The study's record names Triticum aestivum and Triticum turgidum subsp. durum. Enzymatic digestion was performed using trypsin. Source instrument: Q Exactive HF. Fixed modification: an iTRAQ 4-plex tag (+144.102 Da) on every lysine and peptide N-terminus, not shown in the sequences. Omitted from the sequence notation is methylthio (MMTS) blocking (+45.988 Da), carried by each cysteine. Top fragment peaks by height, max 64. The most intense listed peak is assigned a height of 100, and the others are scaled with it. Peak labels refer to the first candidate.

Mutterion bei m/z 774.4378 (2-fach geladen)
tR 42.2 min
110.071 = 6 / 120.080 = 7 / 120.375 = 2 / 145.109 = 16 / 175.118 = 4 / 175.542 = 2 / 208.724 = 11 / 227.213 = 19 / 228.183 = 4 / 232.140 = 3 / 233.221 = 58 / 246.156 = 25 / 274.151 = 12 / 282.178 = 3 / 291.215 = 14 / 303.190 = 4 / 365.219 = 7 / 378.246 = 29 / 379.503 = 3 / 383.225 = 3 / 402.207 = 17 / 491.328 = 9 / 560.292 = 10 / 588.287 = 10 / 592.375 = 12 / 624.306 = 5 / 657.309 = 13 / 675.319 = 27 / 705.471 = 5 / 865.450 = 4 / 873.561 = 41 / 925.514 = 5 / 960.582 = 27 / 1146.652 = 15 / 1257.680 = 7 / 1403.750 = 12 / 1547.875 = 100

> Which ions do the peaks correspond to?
[(873.56, "y7"), (378.25, "y2"), (675.32, "b4"), (960.58, "y8"), (246.16, "a1"), (402.21, "b2"), (145.11, "tag ion"), (1146.65, "y9"), (291.22, "y1"), (657.31, "b4-18"), (274.15, "b1"), (592.38, "y4"), (560.29, "a3"), (588.29, "b3"), (491.33, "y3"), (705.47, "y5"), (383.23, "int(PALT)"), (282.18, "int(PAL)")]

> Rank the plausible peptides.
EQWSPALTISK
Estimated confidence: 0.99

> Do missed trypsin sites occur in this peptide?
None.